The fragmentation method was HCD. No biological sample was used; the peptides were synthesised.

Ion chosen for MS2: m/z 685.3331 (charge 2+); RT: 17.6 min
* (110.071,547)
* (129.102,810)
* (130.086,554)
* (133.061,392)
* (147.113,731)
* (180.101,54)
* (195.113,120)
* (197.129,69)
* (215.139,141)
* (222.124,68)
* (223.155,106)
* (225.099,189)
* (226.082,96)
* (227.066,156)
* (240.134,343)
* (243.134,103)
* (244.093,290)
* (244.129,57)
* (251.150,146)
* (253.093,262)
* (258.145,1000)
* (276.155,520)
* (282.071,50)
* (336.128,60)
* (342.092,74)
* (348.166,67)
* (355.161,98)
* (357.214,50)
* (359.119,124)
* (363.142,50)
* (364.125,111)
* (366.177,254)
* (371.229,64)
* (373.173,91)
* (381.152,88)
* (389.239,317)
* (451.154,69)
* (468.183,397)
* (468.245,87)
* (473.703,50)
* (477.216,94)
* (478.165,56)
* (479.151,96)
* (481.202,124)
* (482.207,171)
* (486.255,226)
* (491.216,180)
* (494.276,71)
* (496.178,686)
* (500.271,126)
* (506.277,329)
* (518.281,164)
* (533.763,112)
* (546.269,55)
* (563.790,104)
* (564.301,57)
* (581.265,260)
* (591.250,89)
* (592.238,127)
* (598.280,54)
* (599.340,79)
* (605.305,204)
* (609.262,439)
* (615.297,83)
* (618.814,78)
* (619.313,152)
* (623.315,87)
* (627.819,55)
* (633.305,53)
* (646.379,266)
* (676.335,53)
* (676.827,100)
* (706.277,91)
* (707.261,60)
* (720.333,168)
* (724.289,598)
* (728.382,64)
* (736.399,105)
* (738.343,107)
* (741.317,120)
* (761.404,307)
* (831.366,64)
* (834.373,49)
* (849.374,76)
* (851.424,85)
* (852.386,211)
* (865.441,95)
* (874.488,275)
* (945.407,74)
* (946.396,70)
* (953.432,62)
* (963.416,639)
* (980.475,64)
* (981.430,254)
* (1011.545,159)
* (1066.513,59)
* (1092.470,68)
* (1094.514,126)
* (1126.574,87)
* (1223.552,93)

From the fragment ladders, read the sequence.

The precursor m/z of 685.3331 at charge 2+ translates to a neutral mass of 1368.652 Da.

Reading the y ions from the C-terminus, with water plus a proton (19.018) as the start:
y1 147.113: +128.095 = K
y2 276.155: +129.042 = E
y3 389.239: +113.084 = L/I
y4 518.281: +129.042 = E
y5 646.379: +128.098 = K
y6 761.404: +115.025 = D
y7 874.488: +113.084 = L/I
y8 1011.545: +137.057 = H
y9 1126.574: +115.029 = D
The last y ion falls 243.08 short of MH+, which corresponds to tentatively D + Q, or E + N, or G + W, order unknown

b ladder from the N-terminus, baseline proton = 1.007:
b2 244.093: +243.086 = tentatively D + Q, or E + N, or G + W, order unknown
b3 359.119: +115.026 = D
b4 496.178: +137.059 = H
b5 609.262: +113.084 = L/I
b6 724.289: +115.027 = D
b7 852.386: +128.097 = K
b8 981.430: +129.044 = E
b9 1094.514: +113.084 = L/I
b10 1223.552: +129.038 = E
How far from the last b ion to MH+ minus water? 128.10 = K

Partial sequence: <243.086>DHLDKELEK. L stands for leucine or isoleucine, which have the same mass.

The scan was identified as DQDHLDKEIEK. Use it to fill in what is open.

DQ accounts for the 243.086 gap (calc. 243.086).
Whole peptide: calculated 1368.652 Da, measured 1368.652.

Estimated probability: 99%
Peak identities:
258.145  y2-H2O
129.102  y1-H2O
147.113  y1
496.178  b4
963.416  b8-H2O
724.289  b6
130.086  y1-NH3
110.071  H immonium
276.155  y2
609.262  b5
468.183  a4
506.277  y8^2
389.239  y3
761.404  y6
244.093  b2
874.488  y7
646.379  y5
253.093  DH internal
581.265  a5
981.430  b8
366.177  DHL internal
486.255  LDKE internal
852.386  b7
225.099  DH-CO internal
491.216  b8^2
482.207  b8-H2O^2
518.281  y4
1011.545  y8
227.066  b2-NH3
251.150  HL internal
215.139  EI-CO internal
592.238  b5-NH3
1094.514  b9
500.271  y4-H2O
359.119  b3
481.202  DHLD internal
223.155  HL-CO internal
563.790  y9^2
243.134  EI internal
355.161  DKE-H2O internal
226.082  b2-H2O
479.151  b4-NH3
1223.552  b10
373.173  DKE internal
706.277  b6-H2O
591.250  b5-H2O
381.152  QDH internal
1126.574  y9
618.814  y10-H2O^2
342.092  b3-NH3
371.229  y3-H2O
953.432  a8
707.261  b6-NH3
1066.513  a9
244.129  DK internal
478.165  b4-H2O
627.819  y10^2
357.214  LDK internal
834.373  b7-H2O